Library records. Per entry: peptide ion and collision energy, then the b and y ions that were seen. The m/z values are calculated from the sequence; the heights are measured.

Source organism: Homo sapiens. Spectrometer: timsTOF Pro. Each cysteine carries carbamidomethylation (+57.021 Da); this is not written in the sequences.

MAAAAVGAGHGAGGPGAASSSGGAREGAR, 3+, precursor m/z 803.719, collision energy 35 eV
203.085	13	b(2)
345.159	79	b(4)
483.235	92	b(12)++
515.265	13	b(6)
775.362	90	b(20)++
818.878	71	b(21)++
847.389	51	b(22)++
911.418	44	b(24)++
919.436	100	y(22)++
947.465	94	y(10)
947.947	100	y(23)++
997.481	56	y(24)++
1022.484	58	b(13)
1033.000	88	y(25)++
1034.497	44	y(11)
1053.990	59	b(26)++
1068.518	76	y(26)++
1104.037	31	y(27)++
1105.534	38	y(12)
1139.555	17	y(28)++

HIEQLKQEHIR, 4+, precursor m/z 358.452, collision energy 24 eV
251.150	100	b(2)
288.203	68	y(2)
341.685	57	y(5)++
380.193	83	b(3)
425.262	58	y(3)
503.769	14	b(8)++
508.251	15	b(4)
554.305	86	y(4)
621.336	52	b(5)
682.363	58	y(5)
923.542	34	y(7)

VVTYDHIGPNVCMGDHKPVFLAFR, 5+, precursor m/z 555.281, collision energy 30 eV
393.224	89	y(3)
489.300	54	y(8)++
506.309	30	y(4)
557.830	12	y(9)++
598.309	59	b(11)++
653.377	78	y(5)
709.374	83	y(12)++
772.355	13	b(14)++
789.389	99	y(13)++
828.425	34	b(7)
849.498	48	y(7)
898.398	29	b(16)++
1286.700	100	y(11)

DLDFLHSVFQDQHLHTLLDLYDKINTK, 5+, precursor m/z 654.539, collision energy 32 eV
229.118	49	b(2)
248.160	52	y(2)
344.145	28	b(3)
359.708	54	y(6)++
362.203	37	y(3)
441.240	38	y(7)++
497.782	46	y(8)++
555.295	80	y(9)++
601.796	59	b(10)++
603.382	43	y(5)
604.298	23	b(5)
611.838	18	y(10)++
668.380	48	y(11)++
718.409	41	y(6)
718.903	34	y(12)++
723.338	28	b(12)++
741.357	23	b(6)
787.433	20	y(13)++
828.389	46	b(7)
843.975	30	y(14)++
881.473	53	y(7)
912.504	16	y(15)++
927.457	68	b(8)
994.557	11	y(8)
1024.005	35	b(17)++
1034.047	100	y(17)++
1074.526	9	b(9)
1080.547	21	b(18)++
1109.584	8	y(9)
1138.061	37	b(19)++

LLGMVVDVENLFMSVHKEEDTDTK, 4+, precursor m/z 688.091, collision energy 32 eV
284.197	68	b(3)
415.237	28	b(4)
483.225	67	y(8)++
514.306	49	b(5)
644.804	83	y(11)++
710.325	25	y(12)++
783.859	73	y(13)++
840.401	65	y(14)++
956.512	22	b(9)
961.944	34	y(16)++
1068.991	51	y(18)++
1118.526	100	y(19)++

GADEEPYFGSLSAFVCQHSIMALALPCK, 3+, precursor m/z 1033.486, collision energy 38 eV
244.093	78	b(3)
373.135	12	b(4)
404.196	54	y(3)
502.178	100	b(5)
517.280	24	y(4)
588.317	44	y(5)
599.231	27	b(6)
701.401	76	y(6)
762.294	48	b(7)
764.875	77	y(13)++
772.439	28	y(7)
814.409	68	y(14)++
887.944	28	y(15)++
909.362	62	b(8)
923.462	74	y(16)++
966.384	15	b(9)
966.978	16	y(17)++
1023.520	34	y(18)++
1067.036	12	y(19)++
1095.547	12	y(20)++
1098.489	24	b(20)++
1166.500	12	b(11)
1169.081	41	y(21)++
1250.613	28	y(22)++
1291.588	55	b(24)++
1299.139	73	y(23)++
1348.130	13	b(25)++
1363.661	78	y(24)++
1428.182	49	y(25)++

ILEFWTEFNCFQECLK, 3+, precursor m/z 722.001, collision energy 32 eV
227.175	31	b(2)
260.197	31	y(2)
356.218	27	b(3)
420.228	28	y(3)
492.717	19	y(7)++
503.286	7	b(4)
549.270	100	y(4)
623.273	36	y(9)++
677.329	38	y(5)
689.366	21	b(5)
790.413	17	b(6)
824.397	34	y(6)
904.892	23	y(13)++
919.456	38	b(7)
984.428	15	y(7)
1066.524	17	b(8)
1098.471	32	y(8)
1340.598	6	b(10)
1374.582	15	y(10)

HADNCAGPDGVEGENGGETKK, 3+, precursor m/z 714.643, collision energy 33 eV
209.103	100	b(2)
376.255	25	y(3)
438.173	57	b(4)
460.228	47	y(9)++
469.675	41	b(9)++
498.185	55	b(10)++
524.749	57	y(10)++
547.720	35	b(11)++
562.320	34	y(5)
598.204	9	b(5)
602.794	69	y(12)++
619.341	36	y(6)
669.241	54	b(6)
708.834	32	y(14)++
726.262	55	b(7)
733.384	79	y(7)
737.344	37	y(15)++
772.863	30	y(16)++
852.878	66	y(17)++
862.427	36	y(8)
919.448	59	y(9)
934.361	51	b(19)++
938.342	20	b(9)
967.413	79	y(19)++
995.364	37	b(10)
1002.932	13	y(20)++
1048.491	50	y(10)
1094.432	21	b(11)
1204.580	11	y(12)
1473.682	19	y(15)

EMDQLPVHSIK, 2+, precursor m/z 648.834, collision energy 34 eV
261.090	17	b(2)
347.229	7	y(3)
484.288	43	y(4)
504.176	30	b(4)
583.356	51	y(5)
617.260	7	b(5)
680.409	100	y(6)
714.313	25	b(6)
793.493	45	y(7)
813.381	23	b(7)
921.552	14	y(8)
1036.579	7	y(9)
1150.556	14	b(10)